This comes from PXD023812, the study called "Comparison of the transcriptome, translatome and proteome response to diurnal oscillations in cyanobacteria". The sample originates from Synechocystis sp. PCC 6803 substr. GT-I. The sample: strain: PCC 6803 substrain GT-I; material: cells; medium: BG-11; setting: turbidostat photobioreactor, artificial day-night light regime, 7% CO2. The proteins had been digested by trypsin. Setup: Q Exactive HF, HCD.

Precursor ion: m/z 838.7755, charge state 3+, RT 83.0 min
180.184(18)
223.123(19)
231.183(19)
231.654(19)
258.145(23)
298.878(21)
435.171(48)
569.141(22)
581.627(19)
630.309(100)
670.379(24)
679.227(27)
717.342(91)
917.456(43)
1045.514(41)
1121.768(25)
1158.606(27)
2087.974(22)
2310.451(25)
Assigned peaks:
y2-NH3 258.145
y5 630.309
y6 717.342
y8 917.456
y9 1045.514
y10 1158.606
Potential peptides: {"MNTQLVESLVQIIQSLSPEEQK": "about even"}
Neutral mass: 2513.305 Da